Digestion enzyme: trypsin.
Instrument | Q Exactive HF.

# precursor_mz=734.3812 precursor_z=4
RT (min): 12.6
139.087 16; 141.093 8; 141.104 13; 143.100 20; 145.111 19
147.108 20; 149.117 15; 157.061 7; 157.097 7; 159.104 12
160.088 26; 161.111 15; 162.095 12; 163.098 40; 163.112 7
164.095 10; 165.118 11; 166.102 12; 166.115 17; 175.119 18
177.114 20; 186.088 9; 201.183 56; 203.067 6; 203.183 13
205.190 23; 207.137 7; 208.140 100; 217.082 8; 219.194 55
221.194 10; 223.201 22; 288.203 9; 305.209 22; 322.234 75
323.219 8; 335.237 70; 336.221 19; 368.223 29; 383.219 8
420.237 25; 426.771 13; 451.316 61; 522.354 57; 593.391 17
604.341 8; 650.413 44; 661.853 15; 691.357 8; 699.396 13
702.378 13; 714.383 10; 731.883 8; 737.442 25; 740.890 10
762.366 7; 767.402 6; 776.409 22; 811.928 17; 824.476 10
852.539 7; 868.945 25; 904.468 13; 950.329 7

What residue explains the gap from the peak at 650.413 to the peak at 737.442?
The observed gap, 87.029, agrees with the residue mass of serine (S), 87.032.

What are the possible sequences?
- (itraq8)-DK(itraq8)PEEN(deam)GTAANATDSSSGAAK(itraq8): 98%

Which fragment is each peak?
  305.209 tag ion
  420.237 b1
  426.771 b2++
  451.316 y1
  522.354 y2
  593.391 y3
  604.341 b5++
  650.413 y4
  661.853 b6++
  731.883 b8-H2O++
  737.442 y5
  740.890 b8++
  767.402 b9-H2O++
  776.409 b9++
  811.928 b10++
  824.476 y6
  852.539 b2
  868.945 b11++
  904.468 b12++

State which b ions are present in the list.
b1, b2, b5, b6, b8, b9, b10, b11 and b12.

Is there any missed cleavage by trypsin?
None were missed.